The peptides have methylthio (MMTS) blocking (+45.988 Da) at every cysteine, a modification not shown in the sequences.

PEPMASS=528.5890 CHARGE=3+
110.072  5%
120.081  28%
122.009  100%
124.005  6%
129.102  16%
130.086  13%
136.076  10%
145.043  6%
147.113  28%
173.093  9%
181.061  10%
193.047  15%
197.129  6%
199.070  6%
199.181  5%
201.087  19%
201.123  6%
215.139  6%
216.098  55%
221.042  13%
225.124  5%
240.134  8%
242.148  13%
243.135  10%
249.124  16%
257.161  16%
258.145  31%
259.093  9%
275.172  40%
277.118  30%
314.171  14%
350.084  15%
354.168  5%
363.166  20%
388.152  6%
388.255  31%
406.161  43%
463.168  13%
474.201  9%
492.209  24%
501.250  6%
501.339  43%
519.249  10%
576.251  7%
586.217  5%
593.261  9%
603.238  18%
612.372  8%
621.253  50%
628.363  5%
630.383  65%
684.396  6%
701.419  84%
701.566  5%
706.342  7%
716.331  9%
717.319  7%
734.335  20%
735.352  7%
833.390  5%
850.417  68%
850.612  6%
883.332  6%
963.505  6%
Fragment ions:
147.113: y1
275.172: y2
388.255: y3
501.339: y4
630.383: y5
701.419: y6
850.417: y7
963.505: y8
216.098: b2
363.166: b3
492.209: b4
621.253: b5
734.335: b6
883.332: b7
129.102: y1-H2O
130.086: y1-NH3
257.161: y2-H2O
258.145: y2-NH3
612.372: y5-H2O
684.396: y6-NH3
833.390: y7-NH3
199.070: b2-NH3
474.201: b4-H2O
603.238: b5-H2O
716.331: b6-H2O
593.261: a5
706.342: a6
173.093: int AE-CO
193.047: int CA-CO
201.087: int AE
215.139: int EL-CO
221.042: int CA
225.124: int EL-H2O
242.148: int LQ
243.135: int EL
249.124: int FE-CO
259.093: int EE
277.118: int FE
314.171: int AEL
350.084: int CAE
388.152: int FEE-H2O
406.161: int FEE
463.168: int ELCA
519.249: int FEEL
120.081: immonium F
Proposed peptides:
1. SQFEELCAELLQK (99%)
Mods: only the fixed ones
Error: +5.1 ppm
Explained intensity: 82%
Cleavages seen: 11 of 12
Protein: Heat shock protein 105 kDa (Hsph1, Q66HA8)
Protein's organism: Rattus norvegicus
Observed mass: 1582.745 Da

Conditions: The material is from Rattus norvegicus. Proteins were proteolysed with trypsin. Run on Orbitrap Exploris 480, fragmented with HCD.